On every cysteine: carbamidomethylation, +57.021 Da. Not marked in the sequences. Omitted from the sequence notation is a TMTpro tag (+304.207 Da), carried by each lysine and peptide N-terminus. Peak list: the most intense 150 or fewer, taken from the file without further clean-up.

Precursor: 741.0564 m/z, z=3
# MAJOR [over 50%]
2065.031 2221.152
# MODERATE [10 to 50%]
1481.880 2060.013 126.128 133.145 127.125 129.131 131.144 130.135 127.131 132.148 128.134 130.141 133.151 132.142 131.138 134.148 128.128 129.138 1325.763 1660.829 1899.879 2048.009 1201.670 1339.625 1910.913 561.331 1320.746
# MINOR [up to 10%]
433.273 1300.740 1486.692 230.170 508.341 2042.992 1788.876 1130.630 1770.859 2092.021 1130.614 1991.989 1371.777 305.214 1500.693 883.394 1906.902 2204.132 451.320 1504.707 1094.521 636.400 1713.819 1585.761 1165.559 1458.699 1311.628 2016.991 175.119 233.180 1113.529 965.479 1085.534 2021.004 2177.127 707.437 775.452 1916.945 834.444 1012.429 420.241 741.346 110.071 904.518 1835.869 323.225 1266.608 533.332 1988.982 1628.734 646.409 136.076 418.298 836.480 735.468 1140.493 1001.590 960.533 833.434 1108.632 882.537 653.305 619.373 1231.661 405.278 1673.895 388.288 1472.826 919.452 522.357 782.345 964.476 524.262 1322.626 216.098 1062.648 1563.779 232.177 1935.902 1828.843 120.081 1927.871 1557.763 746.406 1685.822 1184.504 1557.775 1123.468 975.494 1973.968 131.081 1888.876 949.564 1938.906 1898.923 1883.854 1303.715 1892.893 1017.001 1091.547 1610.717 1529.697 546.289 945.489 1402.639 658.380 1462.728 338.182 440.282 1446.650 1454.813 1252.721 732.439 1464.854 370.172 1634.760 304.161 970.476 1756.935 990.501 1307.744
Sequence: QQPTCATPEFVQGK, carrying a sodium ion in place of a proton (+21.982 Da) at an undetermined site
Chance of being right: 90%
Source protein: Leucine rich repeat neuronal 6A, isoform CRA_a (Lingo1, A6J4R0); Protein positions: 392-405; Organism: Rattus norvegicus; Neutral mass: 2220.147 Da
Peaks accounted for: 120.081 F immonium, 126.128 reporter ion, 127.125 reporter ion, 127.131 reporter ion, 128.128 reporter ion, 128.134 reporter ion, 129.131 reporter ion, 129.138 reporter ion, 130.135 reporter ion, 130.141 reporter ion, 131.138 reporter ion, 131.144 reporter ion, 132.142 reporter ion, 132.148 reporter ion, 133.145 reporter ion, 133.151 reporter ion, 134.148 reporter ion, 305.214 intact tag, 405.278 a1, 433.273 b1, 451.320 y1, 508.341 y2, 533.332 a2, 561.331 b2, 619.373 y3-17, 636.400 y3, 658.380 b3, 735.468 y4, 882.537 y5, 990.501 b6, 1091.547 b7, 1130.614 y7, 1231.661 y8, 1311.628 a9, 1339.625 b9, 1458.699 a10, 1462.728 y10, 1486.692 b10, 1557.763 a11, 1563.779 y11, 1585.761 b11, 1660.829 y12, 1685.822 a12, 1713.819 b12, 1788.876 y13, 2221.152 prec

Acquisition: Sample species: Rattus norvegicus. The sample: material: hippocampus; time: young adult (8 weeks old at start); tmt mix: ethanol gavage and water gavage rats; fraction: 24. The enzyme used for digestion was trypsin. Instrument used: Q Exactive HF.